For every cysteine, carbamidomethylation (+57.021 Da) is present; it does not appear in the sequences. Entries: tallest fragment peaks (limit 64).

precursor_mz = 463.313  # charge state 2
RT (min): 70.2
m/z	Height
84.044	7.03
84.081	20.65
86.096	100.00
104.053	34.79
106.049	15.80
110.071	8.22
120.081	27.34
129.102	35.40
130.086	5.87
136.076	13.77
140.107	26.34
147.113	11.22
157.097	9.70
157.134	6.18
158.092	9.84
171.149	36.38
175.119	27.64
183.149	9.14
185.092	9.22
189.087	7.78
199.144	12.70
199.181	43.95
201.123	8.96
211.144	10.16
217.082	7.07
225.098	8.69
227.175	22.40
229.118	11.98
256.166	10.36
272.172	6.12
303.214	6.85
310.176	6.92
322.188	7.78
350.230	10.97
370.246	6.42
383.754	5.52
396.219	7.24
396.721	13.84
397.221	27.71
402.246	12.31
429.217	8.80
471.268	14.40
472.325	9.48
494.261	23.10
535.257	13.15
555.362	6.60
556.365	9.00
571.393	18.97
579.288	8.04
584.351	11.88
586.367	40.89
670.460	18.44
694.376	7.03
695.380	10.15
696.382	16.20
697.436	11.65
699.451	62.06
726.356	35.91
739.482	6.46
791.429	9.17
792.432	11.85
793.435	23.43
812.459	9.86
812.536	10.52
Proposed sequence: LK(prop)GLVK(prop)R
Estimated probability: 40%
Close rivals: none of these (60%)
Fragment assignments: 86.096 [immonium L/I]; 158.092 [y1-NH3]; 175.119 [y1]; 571.393 [y4]; 812.536 [y6]

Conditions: The study's record names Escherichia coli and Homo sapiens. Sample details: strain: A549; material: cells; treatment: 4% formaldehyde fixation; dose: 1 mM labeling reagent; time: 30 min labeling; medium: Ham's F-12K with 10% FBS. The protein sample was treated with trypsin for digestion. Spectra were acquired by HCD fragmentation; the instrument was Orbitrap Eclipse.